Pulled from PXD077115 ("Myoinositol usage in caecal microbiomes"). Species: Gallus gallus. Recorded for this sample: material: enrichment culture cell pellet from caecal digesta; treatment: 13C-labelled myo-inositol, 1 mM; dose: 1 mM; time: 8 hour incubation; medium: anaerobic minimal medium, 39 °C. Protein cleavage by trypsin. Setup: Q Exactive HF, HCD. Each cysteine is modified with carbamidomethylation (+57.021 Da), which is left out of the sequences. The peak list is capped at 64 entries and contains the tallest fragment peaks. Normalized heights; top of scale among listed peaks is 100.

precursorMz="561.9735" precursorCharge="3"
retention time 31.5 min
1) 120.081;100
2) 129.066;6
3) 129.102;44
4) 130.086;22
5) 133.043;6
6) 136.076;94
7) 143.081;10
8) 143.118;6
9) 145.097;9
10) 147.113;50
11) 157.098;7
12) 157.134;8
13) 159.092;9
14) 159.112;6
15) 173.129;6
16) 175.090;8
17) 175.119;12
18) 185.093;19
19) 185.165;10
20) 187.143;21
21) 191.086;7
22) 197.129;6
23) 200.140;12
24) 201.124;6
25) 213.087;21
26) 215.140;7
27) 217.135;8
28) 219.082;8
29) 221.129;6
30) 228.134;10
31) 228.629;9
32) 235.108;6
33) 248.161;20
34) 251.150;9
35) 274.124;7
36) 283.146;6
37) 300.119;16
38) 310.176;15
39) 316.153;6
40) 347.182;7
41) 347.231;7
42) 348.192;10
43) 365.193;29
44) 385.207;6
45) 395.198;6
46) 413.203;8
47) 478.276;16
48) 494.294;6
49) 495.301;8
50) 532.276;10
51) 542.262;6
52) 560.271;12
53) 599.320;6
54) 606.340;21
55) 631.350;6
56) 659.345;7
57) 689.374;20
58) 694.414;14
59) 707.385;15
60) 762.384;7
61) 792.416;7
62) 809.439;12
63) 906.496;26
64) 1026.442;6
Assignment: NLHLQTAPDSLFVTK (confidence 99%)
Modifications: none | Explained intensity: 60% | Backbone bonds with an ion: 12 of 14 | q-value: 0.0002 | Species: Gallus gallus | Order not fixed by the main ion series: N1-L2, S10-L11
Fragment ions: 120.08 is Imm-F; 129.10 is y1-H2O; 130.09 is y1-NH3; 147.11 is y1; 173.13 is internal-SL-CO; 185.09 is internal-PD-CO; 200.14 is a2; 201.12 is internal-SL; 213.09 is internal-PD; 228.13 is b2; 248.16 is y2; 251.15 is internal-LH; 300.12 is internal-PDS; 316.15 is internal-DSL; 347.18 is b3-H2O; 347.23 is y3; 348.19 is internal-SLF; 365.19 is b3; 413.20 is internal-PDSL; 478.28 is b4; 494.29 is y4; 560.27 is internal-PDSLF; 606.34 is b5; 689.37 is b6-H2O; 694.41 is y6; 707.39 is b6; 792.42 is y7-NH3; 809.44 is y7; 906.50 is y8